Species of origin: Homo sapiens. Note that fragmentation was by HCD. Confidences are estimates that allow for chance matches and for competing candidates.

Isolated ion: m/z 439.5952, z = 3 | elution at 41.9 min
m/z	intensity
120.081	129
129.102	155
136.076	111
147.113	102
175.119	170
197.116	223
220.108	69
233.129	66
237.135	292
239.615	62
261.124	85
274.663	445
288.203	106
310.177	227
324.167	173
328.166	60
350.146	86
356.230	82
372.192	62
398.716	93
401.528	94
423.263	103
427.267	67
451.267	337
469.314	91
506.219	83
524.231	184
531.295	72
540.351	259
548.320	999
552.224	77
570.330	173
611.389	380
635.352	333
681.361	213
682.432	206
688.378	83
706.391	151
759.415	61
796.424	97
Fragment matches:
175.119: y1
288.203: y2
451.267: y3
548.320: y4
274.663: y4++
635.352: y5
706.391: y6
356.230: b3
469.314: b4
540.351: b5
611.389: b6
682.432: b7
531.295: y4-NH3
688.378: y6-H2O
759.415: y7-H2O
233.129: internal PY-CO
261.124: internal PY
136.076: Y immonium
Candidate sequences: {"KNILAAASPYIR": "99%"}
Mods: none; Molecular formula: C60H101N17O16; Precursor mass error: +1.9 ppm; Bonds covered: 9 of 11; Protein: Gigaxonin (GAN, Q9H2C0); Location: 45-56; Species: Homo sapiens; Neutral mass: 1315.764 Da